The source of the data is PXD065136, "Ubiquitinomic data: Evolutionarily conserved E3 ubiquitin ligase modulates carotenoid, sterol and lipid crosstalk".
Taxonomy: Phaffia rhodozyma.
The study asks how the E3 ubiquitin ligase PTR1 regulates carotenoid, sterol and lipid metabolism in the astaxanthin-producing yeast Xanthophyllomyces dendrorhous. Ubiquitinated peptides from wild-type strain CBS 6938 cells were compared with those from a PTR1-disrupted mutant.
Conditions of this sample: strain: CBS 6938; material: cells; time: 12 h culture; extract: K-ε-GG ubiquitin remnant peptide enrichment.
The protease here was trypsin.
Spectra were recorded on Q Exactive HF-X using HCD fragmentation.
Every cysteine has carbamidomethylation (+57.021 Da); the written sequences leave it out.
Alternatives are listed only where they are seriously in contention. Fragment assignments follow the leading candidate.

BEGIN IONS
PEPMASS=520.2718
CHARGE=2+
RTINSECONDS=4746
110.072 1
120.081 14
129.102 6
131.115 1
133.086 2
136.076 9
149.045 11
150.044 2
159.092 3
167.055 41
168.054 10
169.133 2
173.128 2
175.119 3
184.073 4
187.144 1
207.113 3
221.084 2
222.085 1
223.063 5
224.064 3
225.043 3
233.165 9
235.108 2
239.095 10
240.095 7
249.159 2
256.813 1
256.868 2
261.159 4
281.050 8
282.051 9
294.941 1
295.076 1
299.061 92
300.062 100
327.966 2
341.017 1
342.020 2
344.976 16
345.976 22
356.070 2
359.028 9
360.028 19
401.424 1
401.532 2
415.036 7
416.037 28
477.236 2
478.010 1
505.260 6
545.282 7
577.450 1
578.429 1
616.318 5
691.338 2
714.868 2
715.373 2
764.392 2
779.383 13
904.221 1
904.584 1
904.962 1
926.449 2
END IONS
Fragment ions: y1 (175.119), y4 (545.282), y5 (616.318), y6 (779.383), y7 (926.449), b2 (261.159), a2 (233.165), imm(F) (120.081), imm(Y) (136.076), imm(W) (159.092)
First choice: LFYAPSWR
Estimated confidence: good
Molecular formula: C52H70N12O11 | Calculated mass: 1038.5287 Da | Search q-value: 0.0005 | Protein: Vacuolar H-ATPase V1 sector, subunit G (A0A0F7SKK5) | Taxon: Phaffia rhodozyma | Precursor neutral mass: 1038.529 Da